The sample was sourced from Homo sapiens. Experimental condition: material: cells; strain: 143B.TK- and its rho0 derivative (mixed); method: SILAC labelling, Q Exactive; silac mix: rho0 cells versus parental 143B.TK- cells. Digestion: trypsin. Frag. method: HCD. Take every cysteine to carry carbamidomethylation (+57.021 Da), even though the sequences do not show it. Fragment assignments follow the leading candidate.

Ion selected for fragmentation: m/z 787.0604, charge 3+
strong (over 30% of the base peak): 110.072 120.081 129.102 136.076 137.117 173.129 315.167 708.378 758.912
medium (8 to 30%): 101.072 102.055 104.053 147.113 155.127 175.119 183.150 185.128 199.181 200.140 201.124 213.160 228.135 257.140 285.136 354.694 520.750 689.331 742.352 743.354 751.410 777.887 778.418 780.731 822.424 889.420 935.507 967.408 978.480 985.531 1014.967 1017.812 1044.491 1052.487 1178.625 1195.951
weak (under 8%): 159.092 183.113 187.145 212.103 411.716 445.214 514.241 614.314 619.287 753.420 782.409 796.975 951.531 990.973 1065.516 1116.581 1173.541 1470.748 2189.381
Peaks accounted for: imm. Q (101.072); imm. E (102.055); imm. H (110.072); imm. F (120.081); imm. Y (136.076); y1 (175.119); int(LA) (185.128); int(QV-CO) (200.140); int(NP) (212.103); int(VL) (213.160); int(QV) (228.135); a2 (257.140); b2 (285.136); y6++ (354.694); y7++ (411.716); b7++ (445.214); b4 (514.241); b10++ (619.287); y6 (708.378); b6 (742.352); b6 isotope (743.354); parent-H2O+++ (780.731); y7 (822.424); b7 (889.420); y8 (935.507); y17-NH3++ (978.480); b8 (1052.487); y11 (1178.625)
Sequences that fit:
#1 HFTQVEFYQGSVLNPHDLAR as its M+1 isotope (prob. 90%)
Share of listed intensity explained: 54%; Source protein: Calcium-activated potassium channel subunit alpha-1 (KCNMA1, Q12791); Organism: Homo sapiens; Precursor neutral mass: 2358.159 Da (M+1 peak); Residues the ladder does not order: H1-F2, T3-Q4, V5-E6, S11-V12, P15-A19